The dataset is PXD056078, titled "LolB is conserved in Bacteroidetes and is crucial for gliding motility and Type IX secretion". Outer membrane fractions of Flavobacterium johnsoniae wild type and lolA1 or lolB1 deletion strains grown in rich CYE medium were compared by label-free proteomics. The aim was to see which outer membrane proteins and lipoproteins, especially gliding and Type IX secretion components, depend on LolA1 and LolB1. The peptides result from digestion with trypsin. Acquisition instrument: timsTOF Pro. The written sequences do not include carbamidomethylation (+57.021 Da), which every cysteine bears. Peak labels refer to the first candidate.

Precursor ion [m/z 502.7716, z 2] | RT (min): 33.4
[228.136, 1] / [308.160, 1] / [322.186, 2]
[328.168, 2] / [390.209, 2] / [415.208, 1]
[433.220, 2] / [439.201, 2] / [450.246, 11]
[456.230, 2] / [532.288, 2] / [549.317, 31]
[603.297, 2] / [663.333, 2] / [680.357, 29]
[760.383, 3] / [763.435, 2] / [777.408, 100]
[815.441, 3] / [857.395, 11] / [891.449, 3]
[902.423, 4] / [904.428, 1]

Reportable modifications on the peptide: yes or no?
Modifications to report: none.

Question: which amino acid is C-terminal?
R, arginine.

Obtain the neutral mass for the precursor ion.
Taking the proton mass 1.00728 off the m/z and then multiplying by 2 gives 1003.529 Da.

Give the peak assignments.
| m/z | ion |
|---|---|
| 322.19 | y2 +FR |
| 450.25 | y3 +Q |
| 549.32 | y4 +V |
| 680.36 | y5 +M |
| 777.41 | y6 +P |
| 891.45 | y7 +N |
| 228.14 | b2 +LN |
| 456.23 | b4 +PM |
| 433.22 | y3-NH3 |
| 532.29 | y4-NH3 |
| 663.33 | y5-NH3 |
| 760.38 | y6-NH3 |
| 308.16 | b3-NH3 |
| 439.20 | b4-NH3 |
| 328.17 | internal-PMV |
| 603.30 | internal-PMVQF |

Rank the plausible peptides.
LNPMVQFR
Match confidence: 99%
Alternatives: n/a

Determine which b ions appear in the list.
b2 and b4.

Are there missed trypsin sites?
Zero.